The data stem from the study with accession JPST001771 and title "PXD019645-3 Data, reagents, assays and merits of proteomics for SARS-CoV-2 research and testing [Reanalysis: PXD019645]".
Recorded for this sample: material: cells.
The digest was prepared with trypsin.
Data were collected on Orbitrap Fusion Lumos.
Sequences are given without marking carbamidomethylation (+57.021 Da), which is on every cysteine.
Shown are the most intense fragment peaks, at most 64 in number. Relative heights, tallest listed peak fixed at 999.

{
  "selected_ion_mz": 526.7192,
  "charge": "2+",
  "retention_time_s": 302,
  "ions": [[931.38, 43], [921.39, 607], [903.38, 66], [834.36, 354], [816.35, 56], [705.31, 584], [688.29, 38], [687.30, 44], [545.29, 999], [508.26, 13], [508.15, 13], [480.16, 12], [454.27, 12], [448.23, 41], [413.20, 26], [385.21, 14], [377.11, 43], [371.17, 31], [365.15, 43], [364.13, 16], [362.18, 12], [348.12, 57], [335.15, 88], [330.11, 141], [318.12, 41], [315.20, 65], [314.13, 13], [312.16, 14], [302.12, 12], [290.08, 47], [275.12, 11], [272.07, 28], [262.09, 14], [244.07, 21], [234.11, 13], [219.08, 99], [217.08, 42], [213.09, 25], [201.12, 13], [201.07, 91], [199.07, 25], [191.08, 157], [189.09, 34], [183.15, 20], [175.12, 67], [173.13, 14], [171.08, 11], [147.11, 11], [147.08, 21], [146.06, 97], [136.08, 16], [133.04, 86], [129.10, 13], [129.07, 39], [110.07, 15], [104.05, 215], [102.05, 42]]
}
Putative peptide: MSECPICR - almost certain
Mods: only the fixed ones
Bonds covered: 7 of 7
Order not shown by the fragments: none
Matched peaks: 175.12: y1; 335.15: y2; 448.23: y3; 545.29: y4; 705.31: y5; 834.36: y6; 921.39: y7; 219.08: b2; 348.12: b3; 508.15: b4; 318.12: y2-NH3; 688.29: y5-NH3; 816.35: y6-H2O; 903.38: y7-H2O; 201.07: b2-H2O; 330.11: b3-H2O; 191.08: a2; 480.16: a4; 189.09: int(SE-CO); 199.07: int(SE-H2O); 217.08: int(SE); 262.09: int(EC-CO); 272.07: int(EC-H2O); 290.08: int(EC); 371.17: int(CPI); 377.11: int(SEC); 102.05: Imm-E; 104.05: Imm-M; 133.04: Imm-C(cam)